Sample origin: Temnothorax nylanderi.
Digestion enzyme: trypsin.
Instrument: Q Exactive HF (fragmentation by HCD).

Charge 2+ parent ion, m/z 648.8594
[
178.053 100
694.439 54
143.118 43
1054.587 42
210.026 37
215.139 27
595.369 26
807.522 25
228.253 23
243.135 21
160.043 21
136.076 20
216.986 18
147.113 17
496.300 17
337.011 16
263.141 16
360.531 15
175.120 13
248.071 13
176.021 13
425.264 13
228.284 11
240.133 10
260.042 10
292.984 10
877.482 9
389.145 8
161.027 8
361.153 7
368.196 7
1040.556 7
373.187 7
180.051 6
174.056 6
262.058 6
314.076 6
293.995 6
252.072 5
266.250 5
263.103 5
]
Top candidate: LESC[+57.0215]IVVAHLR, 0.99
Modified residues: carbamidomethylation on C4
Molecular formula: C56H97N17O16S
Monoisotopic mass: 1295.7020 Da
Precursor error: +1.7 ppm
Matched intensity: 34%
Backbone bonds with an ion: 7 of 10
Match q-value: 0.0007
Observed mass: 1295.704 Da
Labelled peaks:
[
178.053 100 <?>
694.439 54 <y6>
143.118 43 <?>
1054.587 42 <y9>
210.026 37 <?>
215.139 27 <a2>
595.369 26 <y5>
807.522 25 <y7>
228.253 23 <?>
243.135 21 <b2>
160.043 21 <?>
136.076 20 <?>
216.986 18 <?>
147.113 17 <?>
496.300 17 <y4>
337.011 16 <?>
263.141 16 <?>
360.531 15 <?>
175.120 13 <y1>
248.071 13 <?>
176.021 13 <?>
425.264 13 <y3>
228.284 11 <?>
240.133 10 <?>
260.042 10 <?>
292.984 10 <?>
877.482 9 <?>
389.145 8 <?>
161.027 8 <?>
361.153 7 <internal SC[+57.0215]I>
368.196 7 <?>
1040.556 7 <?>
373.187 7 <?>
180.051 6 <?>
174.056 6 <?>
262.058 6 <?>
314.076 6 <?>
293.995 6 <?>
252.072 5 <?>
266.250 5 <?>
263.103 5 <?>
]